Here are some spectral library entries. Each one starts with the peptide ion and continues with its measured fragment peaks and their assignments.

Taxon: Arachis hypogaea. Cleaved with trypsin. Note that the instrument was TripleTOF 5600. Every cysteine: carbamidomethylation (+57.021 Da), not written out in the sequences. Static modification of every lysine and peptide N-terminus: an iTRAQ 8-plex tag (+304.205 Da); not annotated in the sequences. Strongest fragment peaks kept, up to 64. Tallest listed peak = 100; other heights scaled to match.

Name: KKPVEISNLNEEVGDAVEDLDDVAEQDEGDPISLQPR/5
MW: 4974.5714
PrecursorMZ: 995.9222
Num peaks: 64
136.075 7
143.099 6
145.102 14
175.117 16 y1
183.148 12
201.122 15 internal IS
201.181 12
219.194 8
226.117 10 internal QP
229.116 9 internal VE
244.093 8 internal NE
245.079 8
255.149 8 y2-17
272.168 28 y2
273.162 11
280.164 8 internal PIS-18
298.174 8 internal PIS
305.206 6
340.163 5
344.147 11 internal VED
373.134 7 internal NEE
374.224 6
383.208 6 y3-17
392.241 19
400.231 16 y3
459.172 5 internal DLDD
513.312 6 y4
600.345 26 y5
604.311 16
604.334 8
679.424 6 b10(3+)
717.391 7
717.415 8
737.505 7 b1
810.487 100 y7
811.445 6
811.503 16
854.574 8
855.819 10 b15(3+)
879.498 5 b16(3+)
880.479 7
905.074 10 b8(2+)
982.550 9 y9
1111.608 6
1147.659 6 b12(2+)
1168.715 7
1169.802 10 b2
1226.592 9 y11
1226.618 7
1269.717 8
1269.771 21
1365.924 5 b4
1483.702 6 y13
1494.944 6
1810.115 8
1922.196 9
1922.214 6 b9
2036.261 9 b10
2164.290 6
2165.295 13 b11
2293.356 7
2294.300 17
2294.366 15 b12
2564.402 7
Confidence in the match: confident, 99%

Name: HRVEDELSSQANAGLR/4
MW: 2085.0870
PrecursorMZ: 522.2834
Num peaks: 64
110.071 100 immonium H
136.074 39
138.037 17
141.097 27
143.098 26
145.100 50
147.107 32
158.093 14 y1-17
159.097 18
160.089 23
161.112 19
163.097 17
163.111 22
166.100 15
173.094 14
175.116 21 y1
201.127 15
201.182 99
203.180 36
205.189 20
219.194 52
221.193 27
223.200 17
305.205 37
305.207 38
321.205 12
323.187 16
323.219 64
339.159 11
345.223 14 y3
360.197 26
362.229 20
364.246 12
374.232 14
376.248 14
412.255 12
416.265 17 y4
418.282 12
418.303 14
419.244 16
419.271 12
420.234 13
434.264 16
442.269 12 b1
447.263 11
451.297 17
451.310 60
451.326 47
459.260 15
461.303 10
471.258 13 b5(2+)
518.314 11
550.376 15
572.271 16
601.353 19 y6
642.348 13
689.411 11
729.387 12 y7
733.413 12
735.372 12
1042.613 16
1070.557 23 b6
1252.656 20 b8-18
2086.087 14 precursor
Confidence in the match: fairly confident, 90%

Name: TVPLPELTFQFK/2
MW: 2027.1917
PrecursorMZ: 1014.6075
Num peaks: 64
138.053 4
141.095 2
143.100 3
145.105 5
147.108 2
168.063 2
201.181 7
203.183 3
204.085 3
205.099 2
219.191 6
221.197 2
227.101 2
259.101 2
305.203 2
306.162 2
323.223 2
340.183 2
362.232 3
362.275 2
388.241 8
388.267 3
404.281 2
406.255 13 b1
451.306 5
451.323 4 y1
459.319 2
461.279 2
461.307 2
477.332 3 a2
487.306 2
487.316 3 b2-18
487.329 6
504.325 3
505.304 2
505.331 21 b2
598.372 3
598.406 3
602.372 2 b3
603.342 3
645.424 3
709.417 3 y3-17
715.451 7
715.486 4
717.353 2
726.435 5 y3
791.474 2
792.505 2
862.479 1
864.460 2
873.507 3 y4
897.570 1
974.586 2
1005.590 7 precursor-18(2+)
1009.545 2
1054.658 2 b7
1219.691 3
1302.776 2 b9
1313.688 3
1313.768 5 y8
1314.753 4
1430.831 3 b10
1432.822 2
2028.178 100
Confidence in the match: confident, 99%

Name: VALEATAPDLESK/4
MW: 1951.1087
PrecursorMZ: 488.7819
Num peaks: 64
102.053 17 immonium E
106.065 10
110.070 10
136.076 24
138.037 26
140.052 9
141.096 20
143.100 22
145.101 23
147.109 16
155.081 12
163.105 10
175.118 15
183.078 9
185.092 11
201.184 44
203.181 22
205.190 9
213.088 48
215.134 10
219.192 27
221.195 14
223.203 8
284.124 17 internal APD
305.205 26
305.213 36 whole tag
323.225 10
326.165 8
376.246 18
376.283 19 a1
390.301 8
403.297 10
404.279 95 b1
418.301 33
419.269 8
436.199 8
437.200 12
451.314 27 y1
451.334 14
455.218 9
474.327 7
475.315 100 b2
538.350 59 y2
541.243 10
541.265 11
542.254 9
588.401 41 b3
604.343 13
604.372 42
605.356 19
641.318 13
667.383 9
667.400 12 y3
711.373 7
712.370 16
717.417 13
717.435 12 b4
717.460 18
752.439 8
788.460 9
871.517 7 b6-18
871.526 11
992.555 10 y6
992.575 9
Confidence in the match: confident, 99%

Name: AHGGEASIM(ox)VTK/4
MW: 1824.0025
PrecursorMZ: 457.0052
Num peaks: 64
110.071 74 immonium H
143.102 19
145.098 28
147.107 17
159.103 14
160.087 14
161.110 18
163.105 20
201.183 79
203.187 21
219.193 55
221.197 22
304.230 12
305.204 27
305.210 21 whole tag
314.176 31 b4(2+)
322.233 8
323.219 23
327.174 9
334.171 9
348.248 17 a1
376.244 75 b1
376.262 17
388.281 8
414.204 17
419.248 8
434.254 10
436.229 9
442.269 9
448.717 11
451.316 83 y1
485.294 16
485.321 13 a2
487.254 14
508.330 8
513.307 20
513.310 20 b2
522.349 13
548.296 17
552.358 49 y2
558.286 26
562.357 9
570.333 26 b3
582.338 9
619.403 19
629.330 9
651.420 19 y3
685.354 17
716.460 9
716.469 13
728.390 24
728.408 7
756.388 63 b5
756.405 19
827.439 37 b6
886.471 17
896.451 37 b7-18
896.460 100
914.463 45 b7
914.475 7
915.479 17
981.537 10 y6-17
1009.534 27 b8-18
1027.569 18
Confidence in the match: confident, 99%